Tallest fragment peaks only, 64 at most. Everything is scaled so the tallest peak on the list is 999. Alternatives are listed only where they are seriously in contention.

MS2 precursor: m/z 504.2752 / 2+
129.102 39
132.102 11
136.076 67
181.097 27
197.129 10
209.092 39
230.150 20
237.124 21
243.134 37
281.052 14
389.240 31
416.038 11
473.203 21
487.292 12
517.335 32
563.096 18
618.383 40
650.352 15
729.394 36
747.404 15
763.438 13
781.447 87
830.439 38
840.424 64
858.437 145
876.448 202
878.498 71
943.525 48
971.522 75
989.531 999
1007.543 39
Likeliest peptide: EPYTKKEL, secure, 99%
Chemical formula: C46H74N10O15
Error: +2.3 ppm
Cleavages seen: 7 of 7
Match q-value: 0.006
Organism: Homo sapiens
Neutral mass: 1006.536 Da
Matched peaks:
| m/z | ion |
|---|---|
| 132.102 | y1 |
| 136.076 | immonium Y |
| 209.092 | b2-H2O |
| 243.134 | y2-H2O |
| 389.240 | y3 |
| 473.203 | b4-H2O |
| 517.335 | y4 |
| 618.383 | y5 |
| 729.394 | b6-H2O |
| 747.404 | b6 |
| 763.438 | y6-H2O |
| 781.447 | y6 |
| 858.437 | b7-H2O |
| 876.448 | b7 |
| 878.498 | y7 |
| 1007.543 | parent |

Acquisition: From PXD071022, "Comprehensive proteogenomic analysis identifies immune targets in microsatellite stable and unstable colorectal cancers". Species: Homo sapiens. The sample: material: primary tumor tissue (colon); clinical group: colorectal signet ring cell carcinoma; extract: HLA class I peptides (W6/32 immunoprecipitation). No protease was used to prepare these peptides. Mass spectrometer: Orbitrap Ascend.